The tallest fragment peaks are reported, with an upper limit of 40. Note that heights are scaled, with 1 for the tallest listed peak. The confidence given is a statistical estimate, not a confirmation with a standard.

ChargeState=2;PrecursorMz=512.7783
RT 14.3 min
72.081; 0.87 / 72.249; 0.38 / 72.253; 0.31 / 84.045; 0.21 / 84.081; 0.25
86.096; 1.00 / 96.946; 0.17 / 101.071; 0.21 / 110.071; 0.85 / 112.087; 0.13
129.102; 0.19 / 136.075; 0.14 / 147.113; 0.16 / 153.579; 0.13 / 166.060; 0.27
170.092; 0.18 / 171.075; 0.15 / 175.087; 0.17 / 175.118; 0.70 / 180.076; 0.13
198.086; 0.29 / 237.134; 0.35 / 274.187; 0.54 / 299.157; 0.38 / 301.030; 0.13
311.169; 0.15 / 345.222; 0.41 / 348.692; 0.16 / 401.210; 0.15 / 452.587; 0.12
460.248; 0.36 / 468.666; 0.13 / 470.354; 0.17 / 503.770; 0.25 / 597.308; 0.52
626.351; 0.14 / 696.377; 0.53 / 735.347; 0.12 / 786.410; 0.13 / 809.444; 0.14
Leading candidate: QSIVHDAVR
Confidence: very high, 99%
Other candidates: none close
Formula: C43H73N15O14
Precursor mass error: -4.0 ppm
Matched intensity: 67%
Cleavages seen: 6 of 8
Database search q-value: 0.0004
Neutral mass: 1023.542 Da
Residues the ladder does not order: Q1-I3
Peak labels:
72.081; 0.87 immonium V / 72.249; 0.38 ? / 72.253; 0.31 ? / 84.045; 0.21 immonium Q-NH3 / 84.081; 0.25 ?
86.096; 1.00 immonium L/I / 96.946; 0.17 ? / 101.071; 0.21 a1 / 110.071; 0.85 immonium H / 112.087; 0.13 immonium R-NH3
129.102; 0.19 ? / 136.075; 0.14 ? / 147.113; 0.16 ? / 153.579; 0.13 ? / 166.060; 0.27 ?
170.092; 0.18 ? / 171.075; 0.15 ? / 175.087; 0.17 ? / 175.118; 0.70 y1 / 180.076; 0.13 ?
198.086; 0.29 b2-H2O / 237.134; 0.35 int. VH / 274.187; 0.54 y2 / 299.157; 0.38 y5^2+ / 301.030; 0.13 ?
311.169; 0.15 b3-H2O / 345.222; 0.41 y3 / 348.692; 0.16 y6^2+ / 401.210; 0.15 ? / 452.587; 0.12 ?
460.248; 0.36 y4 / 468.666; 0.13 ? / 470.354; 0.17 ? / 503.770; 0.25 prec-H2O^2+ / 597.308; 0.52 y5
626.351; 0.14 ? / 696.377; 0.53 y6 / 735.347; 0.12 ? / 786.410; 0.13 ? / 809.444; 0.14 ?

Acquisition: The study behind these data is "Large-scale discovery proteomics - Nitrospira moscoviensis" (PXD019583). Species: Nitrospira moscoviensis. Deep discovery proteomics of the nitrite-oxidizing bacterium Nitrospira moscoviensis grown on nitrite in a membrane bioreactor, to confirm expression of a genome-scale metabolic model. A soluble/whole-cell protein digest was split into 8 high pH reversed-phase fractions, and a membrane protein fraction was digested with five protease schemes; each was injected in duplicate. Sample conditions: run type: fraction series; strain: M-1; genome: NZ_CP011801.1; material: cells; medium: NOB mineral salts medium with nitrite; setting: membrane bioreactor, steady state; extract: soluble protein fraction, high pH reversed-phase fractionated; fraction: high pH fraction 2. The protease here was trypsin. Mass spectrometer: Q Exactive.